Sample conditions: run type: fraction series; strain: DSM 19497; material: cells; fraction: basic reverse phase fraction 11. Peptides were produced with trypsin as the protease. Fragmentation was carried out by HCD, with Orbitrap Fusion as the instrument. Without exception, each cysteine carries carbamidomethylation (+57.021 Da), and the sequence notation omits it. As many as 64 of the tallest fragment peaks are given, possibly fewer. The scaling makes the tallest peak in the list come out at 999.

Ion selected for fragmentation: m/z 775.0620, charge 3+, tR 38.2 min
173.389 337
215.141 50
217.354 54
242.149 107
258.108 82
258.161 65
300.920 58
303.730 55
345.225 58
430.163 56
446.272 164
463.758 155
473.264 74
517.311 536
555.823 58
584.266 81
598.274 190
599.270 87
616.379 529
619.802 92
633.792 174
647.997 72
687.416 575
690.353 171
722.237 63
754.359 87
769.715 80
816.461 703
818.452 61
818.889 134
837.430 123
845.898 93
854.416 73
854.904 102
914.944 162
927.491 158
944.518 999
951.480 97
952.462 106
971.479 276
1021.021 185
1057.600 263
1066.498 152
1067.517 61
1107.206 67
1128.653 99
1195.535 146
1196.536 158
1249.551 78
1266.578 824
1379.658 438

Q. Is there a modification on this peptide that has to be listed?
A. No, none.

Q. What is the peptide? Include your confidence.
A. VYRDGVFNDEAIQEAVATVAR (0.99)

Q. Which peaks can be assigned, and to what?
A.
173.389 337 ?
215.141 50 ?
217.354 54 ?
242.149 107 IQ internal
258.108 82 QE internal
258.161 65 ?
300.920 58 ?
303.730 55 ?
345.225 58 y3
430.163 56 ?
446.272 164 y4
463.758 155 y9-H2O++
473.264 74 ?
517.311 536 y5
555.823 58 y11-H2O++
584.266 81 ?
598.274 190 b10++
599.270 87 ?
616.379 529 y6
619.802 92 ?
633.792 174 b11++
647.997 72 ?
687.416 575 y7
690.353 171 b6
722.237 63 ?
754.359 87 b13++
769.715 80 ?
816.461 703 y8
818.452 61 ?
818.889 134 b14++
837.430 123 b7
845.898 93 b15-NH3++
854.416 73 b15++
854.904 102 ?
914.944 162 ?
927.491 158 y9-NH3
944.518 999 y9
951.480 97 b8
952.462 106 ?
971.479 276 ?
1021.021 185 ?
1057.600 263 y10
1066.498 152 b9
1067.517 61 ?
1107.206 67 ?
1128.653 99 y11
1195.535 146 b10
1196.536 158 b10 M+1
1249.551 78 b11-NH3
1266.578 824 b11
1379.658 438 b12

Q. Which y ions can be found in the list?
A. y3, y4, y5, y6, y7, y8, y9, y10 and y11.